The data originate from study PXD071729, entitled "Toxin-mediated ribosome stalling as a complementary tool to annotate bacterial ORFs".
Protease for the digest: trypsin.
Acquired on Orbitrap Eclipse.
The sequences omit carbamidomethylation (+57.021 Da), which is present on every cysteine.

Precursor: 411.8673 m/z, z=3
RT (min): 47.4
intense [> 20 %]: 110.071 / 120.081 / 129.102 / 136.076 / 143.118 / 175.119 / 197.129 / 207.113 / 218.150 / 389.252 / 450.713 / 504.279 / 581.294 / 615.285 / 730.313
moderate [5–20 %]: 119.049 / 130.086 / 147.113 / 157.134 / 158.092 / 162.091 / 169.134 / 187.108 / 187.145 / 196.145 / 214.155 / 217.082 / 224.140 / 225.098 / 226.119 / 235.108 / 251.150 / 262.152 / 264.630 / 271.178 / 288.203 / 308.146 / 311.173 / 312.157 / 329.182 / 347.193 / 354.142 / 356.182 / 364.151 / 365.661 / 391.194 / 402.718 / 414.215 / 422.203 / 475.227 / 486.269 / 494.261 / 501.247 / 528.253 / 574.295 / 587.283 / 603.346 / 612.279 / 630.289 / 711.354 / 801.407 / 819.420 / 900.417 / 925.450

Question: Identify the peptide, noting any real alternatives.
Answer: SFVGLDSHESR
Estimated confidence: almost certain

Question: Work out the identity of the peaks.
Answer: 110.071 immonium H, 120.081 immonium F, 158.092 y1-NH3, 175.119 y1, 207.113 a2, 217.082 internal ES, 225.098 internal SH, 235.108 b2, 262.152 y2, 264.630 y4^2+, 308.146 y5^2+, 354.142 internal SHE, 365.661 y6^2+, 391.194 b4, 422.203 b8^2+, 450.713 y8^2+, 486.269 b5-H2O, 504.279 b5, 528.253 y4, 615.285 y5, 730.313 y6, 900.417 y8
Likely also present: YLHSEVDTLR/3 at m/z 411.55, with 288.203 y2, 389.252 y3, 414.215 b3, 501.247 b4, 603.346 y5, 630.289 b5, 819.420 y7